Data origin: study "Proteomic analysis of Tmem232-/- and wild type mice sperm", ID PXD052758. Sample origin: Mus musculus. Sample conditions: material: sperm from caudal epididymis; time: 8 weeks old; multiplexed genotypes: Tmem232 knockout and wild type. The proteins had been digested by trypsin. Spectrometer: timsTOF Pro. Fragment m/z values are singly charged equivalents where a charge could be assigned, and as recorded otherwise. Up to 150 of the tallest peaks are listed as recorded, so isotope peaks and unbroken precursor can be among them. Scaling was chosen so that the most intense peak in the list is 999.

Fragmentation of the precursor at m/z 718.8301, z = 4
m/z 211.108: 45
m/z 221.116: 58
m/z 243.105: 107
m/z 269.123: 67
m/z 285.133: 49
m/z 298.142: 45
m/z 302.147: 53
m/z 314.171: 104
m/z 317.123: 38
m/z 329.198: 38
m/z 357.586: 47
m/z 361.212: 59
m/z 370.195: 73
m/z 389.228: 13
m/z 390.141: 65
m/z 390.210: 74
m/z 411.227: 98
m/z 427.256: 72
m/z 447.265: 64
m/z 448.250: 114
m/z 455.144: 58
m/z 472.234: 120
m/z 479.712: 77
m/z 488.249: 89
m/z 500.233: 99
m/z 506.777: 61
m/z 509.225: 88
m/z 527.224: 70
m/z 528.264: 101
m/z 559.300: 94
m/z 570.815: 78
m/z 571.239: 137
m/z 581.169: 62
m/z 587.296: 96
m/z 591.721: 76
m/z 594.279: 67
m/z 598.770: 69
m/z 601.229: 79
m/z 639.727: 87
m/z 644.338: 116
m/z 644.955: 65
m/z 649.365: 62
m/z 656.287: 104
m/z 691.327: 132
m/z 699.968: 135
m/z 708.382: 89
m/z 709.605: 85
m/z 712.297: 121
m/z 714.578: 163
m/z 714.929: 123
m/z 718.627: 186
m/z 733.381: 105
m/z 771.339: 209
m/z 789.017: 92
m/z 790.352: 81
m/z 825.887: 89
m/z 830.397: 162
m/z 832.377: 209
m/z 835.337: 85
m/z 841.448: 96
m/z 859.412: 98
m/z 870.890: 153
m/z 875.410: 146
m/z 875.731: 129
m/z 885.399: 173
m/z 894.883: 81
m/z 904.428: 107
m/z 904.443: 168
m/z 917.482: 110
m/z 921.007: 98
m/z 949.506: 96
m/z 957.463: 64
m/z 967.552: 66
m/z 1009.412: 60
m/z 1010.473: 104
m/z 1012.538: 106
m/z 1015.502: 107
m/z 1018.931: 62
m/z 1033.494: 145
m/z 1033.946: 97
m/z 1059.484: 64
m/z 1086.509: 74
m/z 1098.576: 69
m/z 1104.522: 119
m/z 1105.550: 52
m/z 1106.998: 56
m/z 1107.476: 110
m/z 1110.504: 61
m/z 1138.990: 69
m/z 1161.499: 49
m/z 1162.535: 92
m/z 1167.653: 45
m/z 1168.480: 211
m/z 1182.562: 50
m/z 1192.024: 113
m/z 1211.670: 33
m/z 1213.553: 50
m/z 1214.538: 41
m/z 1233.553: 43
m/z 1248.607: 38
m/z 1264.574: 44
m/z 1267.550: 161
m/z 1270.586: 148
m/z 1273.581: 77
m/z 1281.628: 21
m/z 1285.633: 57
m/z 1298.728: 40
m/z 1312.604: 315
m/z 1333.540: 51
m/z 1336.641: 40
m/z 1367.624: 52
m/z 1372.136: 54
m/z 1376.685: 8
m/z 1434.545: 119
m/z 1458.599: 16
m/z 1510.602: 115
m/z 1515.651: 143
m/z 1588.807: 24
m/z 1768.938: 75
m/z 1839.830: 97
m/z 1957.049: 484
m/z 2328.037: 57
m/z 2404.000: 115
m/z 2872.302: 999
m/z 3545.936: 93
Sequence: TFPTVNPSTGEVIC[Carbamidomethyl]QVAEGNKEDVDK, carrying a calcium ion in place of two protons (+37.947 Da) at an undetermined site
Confidence: 0.40
Neutral mass: 2871.291 Da
Matched peaks:
- 361.21: y3
- 733.38: y6
- 904.44: y8
- 302.15: y8+++
- 1033.49: y9
- 1104.52: y10
- 1107.00: y20++
- 1213.55: y22++
- 1312.60: y24++
- 875.41: y24+++
- 1839.83: b17
- 830.40: y7-NH3
- 1086.51: y10-H2O
- 714.58: parent-NH3++++